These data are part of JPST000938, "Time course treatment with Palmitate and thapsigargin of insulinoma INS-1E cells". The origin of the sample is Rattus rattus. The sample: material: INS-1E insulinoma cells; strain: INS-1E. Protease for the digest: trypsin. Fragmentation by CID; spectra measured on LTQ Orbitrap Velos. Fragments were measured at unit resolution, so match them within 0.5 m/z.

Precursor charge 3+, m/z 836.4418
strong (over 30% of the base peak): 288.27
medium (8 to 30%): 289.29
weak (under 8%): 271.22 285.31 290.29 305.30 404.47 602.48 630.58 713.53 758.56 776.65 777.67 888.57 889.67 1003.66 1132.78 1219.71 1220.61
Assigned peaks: 288.27 y2+, 1003.66 y9+, 1219.71 y11+, 404.47 b1+, 630.58 b3+, 777.67 b4+
Putative peptide: [iTRAQ8plex]-VLIM[Oxidation]HGGLFSEDGVTLDDIR - 90%
Elemental formula: C103[13C]7H179N28[15N]O35S
Calculated monoisotopic mass: 2506.3044 Da
Precursor mass error: -0.3 ppm
Cleavages seen: 6 of 19
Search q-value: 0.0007
Measured neutral mass: 2506.304 Da
Stretches of unproven order: H5-F9, S10-E11, D12-D18, I19-R20